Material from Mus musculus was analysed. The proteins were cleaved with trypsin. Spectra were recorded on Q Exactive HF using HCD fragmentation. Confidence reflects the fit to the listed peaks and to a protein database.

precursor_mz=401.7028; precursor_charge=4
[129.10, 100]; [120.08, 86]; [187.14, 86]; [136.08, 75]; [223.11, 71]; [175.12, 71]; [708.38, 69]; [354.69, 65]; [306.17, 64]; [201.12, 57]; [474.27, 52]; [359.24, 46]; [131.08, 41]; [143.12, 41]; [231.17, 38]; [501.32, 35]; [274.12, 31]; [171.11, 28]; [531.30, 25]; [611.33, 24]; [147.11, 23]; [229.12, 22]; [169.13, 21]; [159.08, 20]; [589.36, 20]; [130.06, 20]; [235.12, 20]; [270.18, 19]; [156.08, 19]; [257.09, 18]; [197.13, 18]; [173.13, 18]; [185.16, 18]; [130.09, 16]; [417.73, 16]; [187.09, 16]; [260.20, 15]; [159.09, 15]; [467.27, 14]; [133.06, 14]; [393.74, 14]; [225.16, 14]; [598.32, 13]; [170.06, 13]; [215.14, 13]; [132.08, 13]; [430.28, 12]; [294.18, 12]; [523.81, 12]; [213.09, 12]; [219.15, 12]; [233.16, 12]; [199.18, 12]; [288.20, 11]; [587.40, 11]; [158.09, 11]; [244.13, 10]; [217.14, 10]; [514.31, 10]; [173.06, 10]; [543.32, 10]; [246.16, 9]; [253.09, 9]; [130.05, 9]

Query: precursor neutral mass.
Neutral mass: 1602.782 Da; formula: (m/z − 1.00728) × 4.

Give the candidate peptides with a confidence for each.
  GTSYKDLMPHDLAR (confident, 99%)

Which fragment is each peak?
136.08 -> Imm-Y, 175.12 -> y1, 708.38 -> y6, 354.69 -> y6++, 306.17 -> y5++, 474.27 -> y4, 359.24 -> y3, 131.08 -> a2, 611.33 -> y5, 159.08 -> b2, 598.32 -> y10++, 158.09 -> y1-NH3, 246.16 -> y2